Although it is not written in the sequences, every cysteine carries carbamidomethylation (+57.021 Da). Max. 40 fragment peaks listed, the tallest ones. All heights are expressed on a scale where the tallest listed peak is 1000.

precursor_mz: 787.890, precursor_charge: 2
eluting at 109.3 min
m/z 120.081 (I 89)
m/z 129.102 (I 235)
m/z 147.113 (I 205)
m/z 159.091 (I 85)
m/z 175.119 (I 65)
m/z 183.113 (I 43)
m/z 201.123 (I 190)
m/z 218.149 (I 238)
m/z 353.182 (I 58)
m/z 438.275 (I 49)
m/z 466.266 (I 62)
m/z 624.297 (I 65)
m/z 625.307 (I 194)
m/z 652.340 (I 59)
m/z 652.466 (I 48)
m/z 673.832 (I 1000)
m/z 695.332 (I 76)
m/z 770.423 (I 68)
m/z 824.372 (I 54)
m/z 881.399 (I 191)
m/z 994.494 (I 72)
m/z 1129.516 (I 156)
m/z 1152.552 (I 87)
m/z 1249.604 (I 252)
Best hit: DLPPSAIGEASGFDAK (99%)
Modifications: none
Bonds covered: 9 of 15
Fragment matches:
m/z 120.081 (I 89) imm F
m/z 129.102 (I 235) y1-H2O
m/z 147.113 (I 205) y1
m/z 159.091 (I 85) ?
m/z 175.119 (I 65) ?
m/z 183.113 (I 43) ?
m/z 201.123 (I 190) a2
m/z 218.149 (I 238) y2
m/z 353.182 (I 58) internal PPSA
m/z 438.275 (I 49) ?
m/z 466.266 (I 62) internal PPSAI
m/z 624.297 (I 65) y6
m/z 625.307 (I 194) y13²⁺
m/z 652.340 (I 59) ?
m/z 652.466 (I 48) ?
m/z 673.832 (I 1000) y14²⁺
m/z 695.332 (I 76) y7
m/z 770.423 (I 68) ?
m/z 824.372 (I 54) y8
m/z 881.399 (I 191) y9
m/z 994.494 (I 72) ?
m/z 1129.516 (I 156) ?
m/z 1152.552 (I 87) y12
m/z 1249.604 (I 252) y13

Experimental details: Digest: trypsin. MS used: Q Exactive.